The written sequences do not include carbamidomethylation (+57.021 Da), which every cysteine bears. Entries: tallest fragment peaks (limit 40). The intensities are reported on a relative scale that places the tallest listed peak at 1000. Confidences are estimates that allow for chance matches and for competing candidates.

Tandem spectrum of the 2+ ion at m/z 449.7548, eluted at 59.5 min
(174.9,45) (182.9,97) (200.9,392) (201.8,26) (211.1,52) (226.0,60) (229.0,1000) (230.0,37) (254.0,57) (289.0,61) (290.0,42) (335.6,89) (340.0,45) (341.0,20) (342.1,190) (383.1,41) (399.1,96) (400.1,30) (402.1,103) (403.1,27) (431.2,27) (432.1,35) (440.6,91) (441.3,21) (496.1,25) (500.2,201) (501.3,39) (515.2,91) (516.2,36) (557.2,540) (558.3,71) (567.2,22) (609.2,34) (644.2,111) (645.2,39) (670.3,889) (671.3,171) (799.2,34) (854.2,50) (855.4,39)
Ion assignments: y1+ 174.9 | a2+ 200.9 | b2-H2O+ 211.1 | b2+ 229.0 | y2+ 290.0 | y6++ 335.6 | b3+ 342.1 | b4+ 399.1 | y3+ 403.1 | precursor-H2O++ 440.6 | b5+ 496.1 | y4+ 500.2 | y4+ M+1 501.3 | y5+ 557.2 | y5+ M+1 558.3 | b6+ 609.2 | y6+ 670.3 | y6+ M+1 671.3 | y7+ 799.2
Sequence: VEIGPIDR
Probability correct: 0.99
Mods: none; Monoisotopic mass: 897.4920 Da; Precursor error: +3.4 ppm; Cleavages seen: 7 of 7; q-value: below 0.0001; Precursor neutral mass: 897.495 Da

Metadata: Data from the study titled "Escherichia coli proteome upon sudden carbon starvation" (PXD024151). organism=Escherichia coli. Conditions of this sample: material: cells. Protein digestion was performed with trypsin. For these measurements the instrument was LTQ Orbitrap Elite and fragmentation was done by CID. Fragment m/z values are accurate only to about 0.5.